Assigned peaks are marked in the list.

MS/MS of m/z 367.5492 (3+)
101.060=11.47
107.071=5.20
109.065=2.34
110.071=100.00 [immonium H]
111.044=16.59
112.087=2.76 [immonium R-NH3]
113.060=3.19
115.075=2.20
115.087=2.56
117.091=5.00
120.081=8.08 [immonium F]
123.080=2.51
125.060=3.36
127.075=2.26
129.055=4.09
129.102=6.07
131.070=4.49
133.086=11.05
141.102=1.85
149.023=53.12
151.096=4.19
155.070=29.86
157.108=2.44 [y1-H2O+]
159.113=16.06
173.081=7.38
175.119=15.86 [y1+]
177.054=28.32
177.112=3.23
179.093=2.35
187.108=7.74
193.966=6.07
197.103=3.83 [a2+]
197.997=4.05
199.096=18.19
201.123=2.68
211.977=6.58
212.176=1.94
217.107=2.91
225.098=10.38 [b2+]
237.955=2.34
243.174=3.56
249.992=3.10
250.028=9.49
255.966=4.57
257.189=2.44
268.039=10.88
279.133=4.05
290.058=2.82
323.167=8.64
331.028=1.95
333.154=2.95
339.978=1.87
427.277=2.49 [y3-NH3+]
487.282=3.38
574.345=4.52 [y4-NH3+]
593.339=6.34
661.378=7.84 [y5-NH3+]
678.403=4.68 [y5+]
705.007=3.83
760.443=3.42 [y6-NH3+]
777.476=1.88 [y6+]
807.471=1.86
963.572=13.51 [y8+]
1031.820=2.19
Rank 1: HSVVSFIRR (prob. 99%)
Chemical formula: C49H81N17O12 | Share of listed intensity explained: 34% | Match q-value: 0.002 | Protein match: 1,4-alpha-glucan branching enzyme GlgB (glgB, P52981) | Location: 662-670 | Measured neutral mass: 1099.626 Da

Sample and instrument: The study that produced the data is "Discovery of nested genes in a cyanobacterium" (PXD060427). The sample comes from Synechocystis sp. PCC 6803. Conditions of this sample: strain: PCC 6803 wild type; material: cells; genotype: wild type carrying rhamnose-inducible FLAG-tagged protein plasmid; medium: CD medium, high-density cultivation; time: 24 h after rhamnose induction; extract: anti-FLAG co-immunoprecipitation eluate. Cleaved with trypsin. Measured on Q Exactive HF. Multiply charged fragments may be listed at their singly charged m/z, since the data were charge-deconvoluted.